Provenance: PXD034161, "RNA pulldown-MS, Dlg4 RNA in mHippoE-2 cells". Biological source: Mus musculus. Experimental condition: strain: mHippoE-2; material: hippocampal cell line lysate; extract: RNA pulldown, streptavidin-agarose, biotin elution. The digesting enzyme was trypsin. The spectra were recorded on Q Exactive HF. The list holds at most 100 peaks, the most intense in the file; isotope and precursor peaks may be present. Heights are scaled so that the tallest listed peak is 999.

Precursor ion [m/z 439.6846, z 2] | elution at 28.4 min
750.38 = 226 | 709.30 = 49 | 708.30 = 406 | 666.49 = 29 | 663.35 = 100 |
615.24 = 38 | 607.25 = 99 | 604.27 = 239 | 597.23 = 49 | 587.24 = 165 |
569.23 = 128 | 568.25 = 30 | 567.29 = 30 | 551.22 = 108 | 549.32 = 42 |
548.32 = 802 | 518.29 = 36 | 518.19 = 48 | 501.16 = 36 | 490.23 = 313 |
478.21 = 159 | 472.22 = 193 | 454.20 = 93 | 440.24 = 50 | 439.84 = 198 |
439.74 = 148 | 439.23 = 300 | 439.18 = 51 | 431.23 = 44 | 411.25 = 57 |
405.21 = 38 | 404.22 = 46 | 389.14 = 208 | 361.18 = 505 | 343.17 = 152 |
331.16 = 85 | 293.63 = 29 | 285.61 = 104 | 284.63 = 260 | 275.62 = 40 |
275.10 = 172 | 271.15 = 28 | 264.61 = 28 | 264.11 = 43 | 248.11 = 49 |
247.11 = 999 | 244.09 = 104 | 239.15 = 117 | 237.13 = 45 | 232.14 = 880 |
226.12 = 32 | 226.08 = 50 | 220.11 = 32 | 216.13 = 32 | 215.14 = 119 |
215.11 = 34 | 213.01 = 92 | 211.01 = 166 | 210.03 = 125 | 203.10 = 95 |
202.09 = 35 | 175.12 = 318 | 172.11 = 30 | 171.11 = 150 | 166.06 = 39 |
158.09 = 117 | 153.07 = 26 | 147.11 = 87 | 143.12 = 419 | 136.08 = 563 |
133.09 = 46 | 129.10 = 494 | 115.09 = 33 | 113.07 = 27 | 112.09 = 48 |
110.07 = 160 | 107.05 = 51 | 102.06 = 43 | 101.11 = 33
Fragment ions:
102.06: imm. E
112.09: imm. R-NH3
136.08: imm. Y
158.09: y1-NH3
175.12: y1
215.11: y2-NH3
226.08: internal NE-H2O
232.14: y2
244.09: internal NE
247.11: a2
248.11: a2 M+1
275.10: b2
293.63: y5-H2O++
343.17: y3-H2O
361.18: y3
389.14: b3
472.22: y4-H2O
490.23: y4
501.16: b4-NH3
518.19: b4
587.24: y5-NH3
604.27: y5
Top hit: (pyro)-QYNEEGR, 99%
Elemental formula: C36H51N11O15 | Monoisotopic mass: 877.3566 Da | Mass error: -2.2 ppm | Backbone bonds with an ion: 5 of 6 | Taxon: Mus musculus | Precursor neutral mass: 877.355 Da | Residues the ladder does not order: Q1-Y2
Probable co-eluting peptide: KSDPYLR (2+), giving b2 216.13, b3 331.16, y4 548.32, y5 663.35, y6 750.38